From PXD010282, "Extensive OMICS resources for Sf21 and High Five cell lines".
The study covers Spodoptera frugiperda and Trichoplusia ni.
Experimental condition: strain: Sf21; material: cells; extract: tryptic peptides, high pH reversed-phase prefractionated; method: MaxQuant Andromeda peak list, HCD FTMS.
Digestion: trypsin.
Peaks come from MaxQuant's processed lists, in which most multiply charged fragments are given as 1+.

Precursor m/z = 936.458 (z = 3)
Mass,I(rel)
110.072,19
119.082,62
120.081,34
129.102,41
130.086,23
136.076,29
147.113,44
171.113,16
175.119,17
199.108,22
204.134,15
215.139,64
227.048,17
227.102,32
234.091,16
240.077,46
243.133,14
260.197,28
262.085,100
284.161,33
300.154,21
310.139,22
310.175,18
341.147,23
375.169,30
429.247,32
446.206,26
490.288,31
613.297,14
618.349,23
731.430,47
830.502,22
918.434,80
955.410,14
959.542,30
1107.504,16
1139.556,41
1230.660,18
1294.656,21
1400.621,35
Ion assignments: imm(H) 110.072, imm(F) 120.081, y1-H2O 129.102, y1-NH3 130.086, y1 147.113, int(EI-CO) 215.139, a2 234.091, int(EI) 243.133, y2 260.197, b2 262.085, b3 375.169, b4 446.206, y4 490.288, y5 618.349, y6 731.430, y7 830.502, y8 959.542, y11-CH4SO 1230.660, y11 1294.656, b12 1400.621
Ranking:
#1 TC[Carbamidomethyl]LALQDHGFQEISTM[Oxidation]EVLQTEIK [99%]
Mods: carbamidomethylation on C2 and oxidation on M16 | Elemental formula: C120H195N31O42S2 | Calculated monoisotopic mass: 2806.3517 Da | Neutral mass: 2806.352 Da | Residues the ladder does not order: T1-C2, L5-E12, S14-M16, T21-E22